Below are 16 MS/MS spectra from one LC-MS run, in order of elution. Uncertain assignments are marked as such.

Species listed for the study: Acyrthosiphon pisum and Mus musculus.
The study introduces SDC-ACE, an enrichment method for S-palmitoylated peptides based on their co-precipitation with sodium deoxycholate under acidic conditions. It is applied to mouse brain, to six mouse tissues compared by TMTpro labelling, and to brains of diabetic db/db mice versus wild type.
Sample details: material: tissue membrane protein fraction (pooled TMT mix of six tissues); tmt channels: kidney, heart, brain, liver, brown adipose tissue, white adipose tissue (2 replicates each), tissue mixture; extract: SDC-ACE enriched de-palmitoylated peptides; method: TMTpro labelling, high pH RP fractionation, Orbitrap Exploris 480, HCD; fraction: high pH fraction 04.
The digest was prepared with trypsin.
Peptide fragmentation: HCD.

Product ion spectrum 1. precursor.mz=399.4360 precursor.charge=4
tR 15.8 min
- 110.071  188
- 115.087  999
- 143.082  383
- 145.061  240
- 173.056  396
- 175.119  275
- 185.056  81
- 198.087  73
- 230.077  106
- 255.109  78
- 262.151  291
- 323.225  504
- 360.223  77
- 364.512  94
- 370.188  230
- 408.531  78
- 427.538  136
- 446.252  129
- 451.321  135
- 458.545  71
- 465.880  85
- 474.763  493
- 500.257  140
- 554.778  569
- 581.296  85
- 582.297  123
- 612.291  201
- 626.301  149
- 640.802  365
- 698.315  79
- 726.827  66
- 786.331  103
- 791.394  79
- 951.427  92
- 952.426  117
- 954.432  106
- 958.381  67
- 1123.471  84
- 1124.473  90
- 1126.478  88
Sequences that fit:
* [TMTpro]-AAGDGDC[Carbamidomethyl]GSTHSR (0.90)
Stretches of unproven order: A1-S9, T10-H11
Fragment ions:
imm(H): 110.071
y1: 175.119
y2: 262.151
y4: 500.257
y6-H2O: 626.301
y7-H2O: 786.331
y9-H2O: 958.381

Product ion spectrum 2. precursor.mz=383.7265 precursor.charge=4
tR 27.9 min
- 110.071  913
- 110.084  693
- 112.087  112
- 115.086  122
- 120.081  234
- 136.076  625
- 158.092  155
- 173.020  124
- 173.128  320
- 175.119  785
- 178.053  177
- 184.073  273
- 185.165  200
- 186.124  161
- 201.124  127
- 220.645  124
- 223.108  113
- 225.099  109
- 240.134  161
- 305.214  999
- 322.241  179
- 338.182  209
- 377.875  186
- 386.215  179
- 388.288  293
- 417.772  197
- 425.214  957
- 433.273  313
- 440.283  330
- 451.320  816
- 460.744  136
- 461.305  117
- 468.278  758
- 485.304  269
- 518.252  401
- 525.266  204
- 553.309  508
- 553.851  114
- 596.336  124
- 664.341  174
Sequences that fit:
* [TMTpro]-QVSHSTHK[TMTpro] (0.55)
Fragment ions:
imm(H): 110.071
whole tag: 305.214
b1: 433.273
y1: 451.320

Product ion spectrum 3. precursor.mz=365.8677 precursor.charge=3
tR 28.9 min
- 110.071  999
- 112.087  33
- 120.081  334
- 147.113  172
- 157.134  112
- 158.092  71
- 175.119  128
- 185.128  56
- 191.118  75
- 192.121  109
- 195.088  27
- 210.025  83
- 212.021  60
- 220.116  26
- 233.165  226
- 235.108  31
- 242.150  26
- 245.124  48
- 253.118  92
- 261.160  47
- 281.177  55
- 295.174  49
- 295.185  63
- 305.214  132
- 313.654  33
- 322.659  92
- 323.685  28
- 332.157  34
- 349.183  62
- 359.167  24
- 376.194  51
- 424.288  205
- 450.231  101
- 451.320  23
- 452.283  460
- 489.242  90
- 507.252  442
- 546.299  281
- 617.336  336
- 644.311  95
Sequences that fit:
* [TMTpro]-FHGTSSR (0.99)
Stretches of unproven order: none
Fragment ions:
imm(H): 110.071
imm(R-NH3): 112.087
imm(F): 120.081
y1-NH3: 158.092
y1: 175.119
internal-HG: 195.088
y2-NH3: 245.124
b2++: 295.174
whole tag: 305.214
y6-H2O++: 313.654
y6++: 322.659
b3++: 323.685
y3-NH3: 332.157
y3: 349.183
a1: 424.288
y4: 450.231
b1: 452.283
y5-H2O: 489.242
y5: 507.252
y6: 644.311

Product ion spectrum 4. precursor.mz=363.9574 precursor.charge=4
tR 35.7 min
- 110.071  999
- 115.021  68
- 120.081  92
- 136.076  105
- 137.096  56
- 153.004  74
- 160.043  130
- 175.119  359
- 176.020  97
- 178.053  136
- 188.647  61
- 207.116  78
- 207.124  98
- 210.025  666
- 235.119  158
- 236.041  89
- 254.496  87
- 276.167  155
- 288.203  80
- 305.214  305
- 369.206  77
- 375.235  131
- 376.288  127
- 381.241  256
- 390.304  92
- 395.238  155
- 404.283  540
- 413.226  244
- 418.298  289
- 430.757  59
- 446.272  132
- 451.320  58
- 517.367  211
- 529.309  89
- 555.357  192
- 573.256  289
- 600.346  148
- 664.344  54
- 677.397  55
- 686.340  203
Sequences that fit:
* [TMTpro]-LHPHAM[Oxidation]ASIR (0.99)
Stretches of unproven order: P3-H4
Fragment ions:
imm(H): 110.071
y1: 175.119
y2: 288.203
whole tag: 305.214
y3: 375.235
a1: 390.304
b4++: 395.238
b1: 418.298
b5++: 430.757
y4: 446.272
y5-CH4SO: 529.309
b2: 555.357
y6-CH4SO: 600.346
y6: 664.344

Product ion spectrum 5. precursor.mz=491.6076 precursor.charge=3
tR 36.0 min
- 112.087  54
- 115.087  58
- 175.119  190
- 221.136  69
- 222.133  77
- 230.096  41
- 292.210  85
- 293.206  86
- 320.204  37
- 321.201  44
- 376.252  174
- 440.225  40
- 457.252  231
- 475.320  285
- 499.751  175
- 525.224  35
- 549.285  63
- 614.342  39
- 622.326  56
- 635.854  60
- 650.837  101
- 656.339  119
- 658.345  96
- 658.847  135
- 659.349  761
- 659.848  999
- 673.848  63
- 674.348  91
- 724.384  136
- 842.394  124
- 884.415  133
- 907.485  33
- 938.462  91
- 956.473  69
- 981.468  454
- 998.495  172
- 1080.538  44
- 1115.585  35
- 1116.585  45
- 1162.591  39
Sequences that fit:
* [TMTpro]-AVPC[Carbamidomethyl]GARPGGAR (0.90)
Stretches of unproven order: P3-R7, P8-A11
Fragment ions:
imm(R-NH3): 112.087
y1: 175.119
b1: 376.252
y5-NH3: 440.225
y5: 457.252
b2: 475.320
y10++: 499.751
y11++: 549.285
y8-NH3: 724.384
y9-NH3: 884.415
y10-NH3: 981.468
y10: 998.495
y11-NH3: 1080.538

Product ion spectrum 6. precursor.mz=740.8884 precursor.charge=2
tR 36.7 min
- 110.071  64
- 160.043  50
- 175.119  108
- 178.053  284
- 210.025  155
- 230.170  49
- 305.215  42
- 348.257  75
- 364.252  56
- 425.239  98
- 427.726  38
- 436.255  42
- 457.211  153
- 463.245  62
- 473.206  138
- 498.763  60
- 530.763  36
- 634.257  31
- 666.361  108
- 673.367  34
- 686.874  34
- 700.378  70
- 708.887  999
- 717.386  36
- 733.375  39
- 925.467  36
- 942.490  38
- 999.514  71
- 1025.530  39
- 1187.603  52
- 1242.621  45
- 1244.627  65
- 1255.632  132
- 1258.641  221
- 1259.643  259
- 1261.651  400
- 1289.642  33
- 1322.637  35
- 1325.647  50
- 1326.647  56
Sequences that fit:
* [TMTpro]-SM[Oxidation]QNHAAVFR (0.90)
Stretches of unproven order: S1-M2, Q3-N4, H5-A7, V8-F9
Fragment ions:
imm(H): 110.071
y1: 175.119
whole tag: 305.215
a1: 364.252
y8-NH3++: 463.245
b7++: 530.763
y6: 700.378
precursor-CH4SO++: 708.887
b4-CH4SO: 717.386
y8-NH3: 925.467
y8: 942.490
y9-CH4SO: 1025.530
b9-NH3: 1289.642

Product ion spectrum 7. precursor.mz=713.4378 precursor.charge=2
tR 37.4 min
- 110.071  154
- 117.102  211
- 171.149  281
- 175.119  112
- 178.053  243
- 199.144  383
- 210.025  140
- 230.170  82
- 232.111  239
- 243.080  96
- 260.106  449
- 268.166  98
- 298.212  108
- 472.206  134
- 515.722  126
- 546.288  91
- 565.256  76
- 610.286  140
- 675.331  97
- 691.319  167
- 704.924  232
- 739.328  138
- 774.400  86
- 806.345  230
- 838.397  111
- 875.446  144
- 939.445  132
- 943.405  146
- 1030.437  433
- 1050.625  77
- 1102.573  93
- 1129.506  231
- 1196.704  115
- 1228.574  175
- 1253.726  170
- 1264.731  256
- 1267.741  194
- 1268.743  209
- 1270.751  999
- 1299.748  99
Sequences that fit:
* [TMTpro]-AGAEVK[TMTpro]SR (0.90)
Stretches of unproven order: G2-S7
Fragment ions:
y1: 175.119
precursor-NH3++: 704.924
y7: 1050.625

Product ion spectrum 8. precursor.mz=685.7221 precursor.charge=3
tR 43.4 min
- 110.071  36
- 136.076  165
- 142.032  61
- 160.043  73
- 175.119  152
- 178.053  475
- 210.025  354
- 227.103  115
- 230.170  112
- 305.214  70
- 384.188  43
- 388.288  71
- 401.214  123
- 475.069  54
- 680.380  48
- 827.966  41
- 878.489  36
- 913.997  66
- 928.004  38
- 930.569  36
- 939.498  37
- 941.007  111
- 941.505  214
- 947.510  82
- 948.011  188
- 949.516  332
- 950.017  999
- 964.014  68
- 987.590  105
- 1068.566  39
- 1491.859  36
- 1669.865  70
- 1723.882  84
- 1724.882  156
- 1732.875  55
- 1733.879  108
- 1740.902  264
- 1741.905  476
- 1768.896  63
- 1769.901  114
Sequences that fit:
* [Acetyl]-TTYNNK[TMTpro]GPK[TMTpro]PER (0.90)
Stretches of unproven order: T1-K6, P8-K9, P10-E11
Fragment ions:
imm(Y): 136.076
y1: 175.119
b2-H2O: 227.103
whole tag: 305.214
y3-NH3: 384.188
y3: 401.214
y5: 930.569
y6: 987.590
b6: 1068.566

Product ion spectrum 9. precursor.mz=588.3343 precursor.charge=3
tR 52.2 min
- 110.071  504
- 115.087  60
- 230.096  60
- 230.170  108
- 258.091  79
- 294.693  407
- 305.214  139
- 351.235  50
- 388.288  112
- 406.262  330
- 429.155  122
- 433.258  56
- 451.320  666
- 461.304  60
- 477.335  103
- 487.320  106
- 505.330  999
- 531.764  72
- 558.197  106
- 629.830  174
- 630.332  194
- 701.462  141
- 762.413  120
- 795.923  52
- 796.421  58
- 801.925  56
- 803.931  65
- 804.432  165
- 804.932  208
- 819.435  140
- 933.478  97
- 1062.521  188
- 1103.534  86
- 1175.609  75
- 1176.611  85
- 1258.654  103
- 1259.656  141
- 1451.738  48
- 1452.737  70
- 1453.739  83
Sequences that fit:
* [TMTpro]-TVPC[Carbamidomethyl]GNELHK[TMTpro] (0.90)
Stretches of unproven order: P3-C4
Fragment ions:
imm(H): 110.071
internal-PC[Carbamidomethyl]-CO: 230.096
internal-PC[Carbamidomethyl]: 258.091
y2++: 294.693
whole tag: 305.214
y3++: 351.235
b1: 406.262
internal-PC[Carbamidomethyl]GN: 429.155
y1: 451.320
a2: 477.335
b2-H2O: 487.320
b2: 505.330
internal-PC[Carbamidomethyl]GNE: 558.197
y8++: 629.830
y8++ iso1: 630.332
y3: 701.462
b4: 762.413
b5: 819.435
b6: 933.478
b7: 1062.521
b8: 1175.609
b8 iso1: 1176.611
y8: 1258.654
y8 iso1: 1259.656

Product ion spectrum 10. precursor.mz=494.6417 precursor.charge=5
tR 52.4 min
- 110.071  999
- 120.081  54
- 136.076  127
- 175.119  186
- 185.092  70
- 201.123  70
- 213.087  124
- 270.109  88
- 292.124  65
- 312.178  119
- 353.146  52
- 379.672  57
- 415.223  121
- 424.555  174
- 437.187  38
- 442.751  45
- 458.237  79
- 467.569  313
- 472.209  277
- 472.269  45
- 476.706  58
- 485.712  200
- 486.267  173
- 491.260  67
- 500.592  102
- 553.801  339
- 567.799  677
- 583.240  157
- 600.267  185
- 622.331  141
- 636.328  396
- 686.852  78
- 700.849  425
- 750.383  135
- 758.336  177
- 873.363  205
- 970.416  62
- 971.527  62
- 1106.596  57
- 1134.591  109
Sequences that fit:
* [TMTpro]-RFFESYHEVPDGTQC[Carbamidomethyl]HR (0.99)
Stretches of unproven order: R1-E4, G12-T13
Fragment ions:
imm(H): 110.071
imm(F): 120.081
imm(Y): 136.076
y1: 175.119
internal-PD-CO: 185.092
internal-PD: 213.087
internal-PDG: 270.109
y4-NH3++: 292.124
y2: 312.178
y6++: 379.672
b7+++: 424.555
y7++: 437.187
b4++: 442.751
b8+++: 467.569
y3: 472.209
y8-H2O++: 476.706
y8++: 485.712
b5++: 486.267
b9+++: 500.592
b6++: 567.799
y4-NH3: 583.240
y4: 600.267
b7++: 636.328
b8++: 700.849
b9++: 750.383
y6: 758.336
y7: 873.363
y8: 970.416
b5: 971.527
a6: 1106.596
b6: 1134.591

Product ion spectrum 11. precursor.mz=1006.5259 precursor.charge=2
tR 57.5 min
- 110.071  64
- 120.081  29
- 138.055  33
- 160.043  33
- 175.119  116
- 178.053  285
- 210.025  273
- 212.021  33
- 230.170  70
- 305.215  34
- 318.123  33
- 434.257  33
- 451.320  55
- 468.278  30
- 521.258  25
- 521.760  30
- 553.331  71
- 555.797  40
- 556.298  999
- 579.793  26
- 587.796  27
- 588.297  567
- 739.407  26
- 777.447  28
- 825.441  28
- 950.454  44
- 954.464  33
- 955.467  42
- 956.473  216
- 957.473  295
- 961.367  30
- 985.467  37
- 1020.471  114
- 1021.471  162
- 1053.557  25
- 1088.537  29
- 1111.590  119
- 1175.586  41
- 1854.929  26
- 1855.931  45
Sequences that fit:
* [TMTpro]-YGQATVEGYC[Carbamidomethyl]QK[TMTpro] (0.90)
Stretches of unproven order: G2-T5, G8-Y9, C10-Q11
Fragment ions:
whole tag: 305.215
y1: 451.320
b1: 468.278
y3: 739.407
b5: 825.441
b7: 1053.557
y6: 1088.537

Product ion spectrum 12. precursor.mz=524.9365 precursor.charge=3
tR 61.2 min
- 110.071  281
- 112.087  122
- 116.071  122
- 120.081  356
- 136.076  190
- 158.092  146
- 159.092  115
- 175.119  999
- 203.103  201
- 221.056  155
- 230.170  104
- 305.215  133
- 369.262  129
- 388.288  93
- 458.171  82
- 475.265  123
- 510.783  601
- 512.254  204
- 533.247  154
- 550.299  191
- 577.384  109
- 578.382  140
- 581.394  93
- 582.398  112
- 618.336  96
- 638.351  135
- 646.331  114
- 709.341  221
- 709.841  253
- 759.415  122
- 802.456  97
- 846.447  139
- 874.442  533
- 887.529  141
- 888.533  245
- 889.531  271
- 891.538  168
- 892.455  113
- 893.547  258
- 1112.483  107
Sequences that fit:
* [TMTpro]-RWC[Carbamidomethyl]TDVFER (0.90)
Stretches of unproven order: W2-D5, V6-E8
Fragment ions:
imm(R-NH3): 112.087
imm(F): 120.081
y1-NH3: 158.092
imm(W): 159.092
y1: 175.119
whole tag: 305.215
b5++: 512.254
y4: 550.299
y8: 1112.483

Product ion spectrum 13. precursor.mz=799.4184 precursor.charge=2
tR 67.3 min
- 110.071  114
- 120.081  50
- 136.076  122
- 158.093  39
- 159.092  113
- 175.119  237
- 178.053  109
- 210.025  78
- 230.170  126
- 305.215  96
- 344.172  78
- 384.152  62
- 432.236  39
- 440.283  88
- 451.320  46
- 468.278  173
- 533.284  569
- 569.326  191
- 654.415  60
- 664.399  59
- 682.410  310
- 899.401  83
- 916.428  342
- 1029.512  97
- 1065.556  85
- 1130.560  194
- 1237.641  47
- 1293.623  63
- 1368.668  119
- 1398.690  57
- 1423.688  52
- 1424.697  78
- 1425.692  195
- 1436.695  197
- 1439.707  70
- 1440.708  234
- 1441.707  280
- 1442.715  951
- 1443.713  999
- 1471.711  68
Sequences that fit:
* [TMTpro]-YTLPNGDTAWR (0.99)
Stretches of unproven order: P4-D7
Fragment ions:
imm(Y): 136.076
y1-NH3: 158.093
imm(W): 159.092
y1: 175.119
whole tag: 305.215
y2-NH3: 344.172
internal-PNGD: 384.152
y3: 432.236
a1: 440.283
b1: 468.278
y4: 533.284
b2: 569.326
a3: 654.415
b3-H2O: 664.399
b3: 682.410
y8-NH3: 899.401
y8: 916.428
y9: 1029.512
b7: 1065.556
y10: 1130.560
b9: 1237.641

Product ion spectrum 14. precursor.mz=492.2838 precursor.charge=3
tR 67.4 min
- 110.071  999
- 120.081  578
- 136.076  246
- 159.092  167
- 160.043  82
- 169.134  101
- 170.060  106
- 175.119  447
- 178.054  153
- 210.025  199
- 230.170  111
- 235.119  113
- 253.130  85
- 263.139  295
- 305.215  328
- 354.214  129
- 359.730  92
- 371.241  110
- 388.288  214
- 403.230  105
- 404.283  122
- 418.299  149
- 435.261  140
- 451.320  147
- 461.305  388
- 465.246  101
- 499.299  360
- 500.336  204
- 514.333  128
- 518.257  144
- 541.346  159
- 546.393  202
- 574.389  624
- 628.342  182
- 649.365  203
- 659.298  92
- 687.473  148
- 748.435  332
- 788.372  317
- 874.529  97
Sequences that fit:
* [TMTpro]-VGLIC[Carbamidomethyl]EGAPVR (0.99)
Stretches of unproven order: G7-A8, P9-V10
Fragment ions:
y1: 175.119
whole tag: 305.215
y3-NH3: 354.214
y3: 371.241
b1: 404.283
b2: 461.305
y5: 499.299
a3: 546.393
b3: 574.389
y6: 628.342
b4: 687.473
y7: 788.372

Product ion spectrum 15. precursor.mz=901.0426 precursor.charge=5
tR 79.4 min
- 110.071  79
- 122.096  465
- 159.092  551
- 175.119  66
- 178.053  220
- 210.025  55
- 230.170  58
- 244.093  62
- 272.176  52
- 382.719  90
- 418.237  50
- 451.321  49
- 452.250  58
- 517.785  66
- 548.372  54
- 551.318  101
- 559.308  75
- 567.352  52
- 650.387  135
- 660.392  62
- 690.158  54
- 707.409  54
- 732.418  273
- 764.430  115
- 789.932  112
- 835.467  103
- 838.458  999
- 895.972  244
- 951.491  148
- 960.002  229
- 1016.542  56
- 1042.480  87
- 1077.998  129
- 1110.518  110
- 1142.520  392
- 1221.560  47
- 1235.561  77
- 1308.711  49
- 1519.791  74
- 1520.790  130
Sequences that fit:
* [TMTpro]-M[Oxidation]VVGGAQAGDSGTYHC[Carbamidomethyl]TAAEWIQDPDGSWVQVAEK[TMTpro]R (0.99)
Stretches of unproven order: Q7-A18, G27-S28, V30-K35
Fragment ions:
imm(H): 110.071
imm(W): 159.092
y1: 175.119
internal-QD: 244.093
b1: 452.250
b2: 551.318
y12+++: 559.308
y7++: 567.352
b3: 650.387
y8++: 660.392
b4: 707.409
y10++: 732.418
b5: 764.430
y11++: 789.932
b6: 835.467
y12++: 838.458
y13++: 895.972
y14-NH3++: 951.491
y14++: 960.002
y15++: 1016.542
b18++: 1042.480
b19++: 1077.998
b20++: 1142.520
b21++: 1235.561

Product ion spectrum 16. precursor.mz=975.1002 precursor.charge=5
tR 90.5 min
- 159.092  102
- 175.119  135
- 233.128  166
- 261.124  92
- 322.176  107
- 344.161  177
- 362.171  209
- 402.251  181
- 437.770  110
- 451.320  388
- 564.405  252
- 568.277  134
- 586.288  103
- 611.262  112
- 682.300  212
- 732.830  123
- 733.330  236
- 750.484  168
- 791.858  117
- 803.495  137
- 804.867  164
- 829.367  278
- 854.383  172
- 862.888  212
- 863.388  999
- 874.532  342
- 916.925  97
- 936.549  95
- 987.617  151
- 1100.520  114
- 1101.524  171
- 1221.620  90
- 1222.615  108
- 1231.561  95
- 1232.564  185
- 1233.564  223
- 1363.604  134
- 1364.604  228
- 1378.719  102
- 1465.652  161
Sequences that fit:
* [TMTpro]-LTVAGGAISTPLTDQTVAESQEAVFEC[Carbamidomethyl]EVANPESEGEWLK[TMTpro] (0.60)
Fragment ions:
imm(W): 159.092
y1: 451.320
y2: 564.405
y3: 750.484
b6: 803.495
b7: 874.532
y5: 936.549
b8: 987.617
y9: 1378.719